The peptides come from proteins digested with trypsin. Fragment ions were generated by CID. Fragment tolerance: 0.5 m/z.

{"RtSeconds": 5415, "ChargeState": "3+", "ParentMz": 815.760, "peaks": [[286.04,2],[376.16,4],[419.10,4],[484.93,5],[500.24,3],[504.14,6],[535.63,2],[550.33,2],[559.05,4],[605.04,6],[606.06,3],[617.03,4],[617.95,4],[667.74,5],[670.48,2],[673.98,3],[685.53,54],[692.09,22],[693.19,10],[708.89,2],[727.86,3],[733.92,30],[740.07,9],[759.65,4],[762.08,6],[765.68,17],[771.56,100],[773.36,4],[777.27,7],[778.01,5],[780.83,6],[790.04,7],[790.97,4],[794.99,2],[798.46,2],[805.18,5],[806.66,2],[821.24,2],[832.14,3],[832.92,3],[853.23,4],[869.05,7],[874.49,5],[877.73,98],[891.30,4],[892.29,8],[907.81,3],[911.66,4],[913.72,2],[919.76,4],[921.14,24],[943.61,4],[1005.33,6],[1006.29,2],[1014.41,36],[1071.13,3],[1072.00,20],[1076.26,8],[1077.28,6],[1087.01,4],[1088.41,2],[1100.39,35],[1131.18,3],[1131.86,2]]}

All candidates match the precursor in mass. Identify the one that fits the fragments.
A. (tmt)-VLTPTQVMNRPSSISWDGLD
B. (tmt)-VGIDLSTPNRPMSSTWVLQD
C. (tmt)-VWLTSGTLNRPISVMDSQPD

A, that is, (tmt)-VLTPTQVMNRPSSISWDGLD. Matched b and y fragment ions: 19 for A, 2 for B and 5 for C.

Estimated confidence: 0.99
Ions assigned:
- y(4), 419.10
- y(5), 605.04
- y(5) 13C, 606.06
- b(10)^2, 685.53
- y(6), 692.09
- y(6) 13C, 693.19
- b(11)^2, 733.92
- b(12)^2, 777.27
- y(7), 805.18
- b(14)^2, 877.73
- y(8), 892.29
- b(15)^2, 921.14
- b(16)^2, 1014.41
- b(17)^2, 1072.00
- y(10), 1076.26
- y(10) 13C, 1077.28
- b(18)^2, 1100.39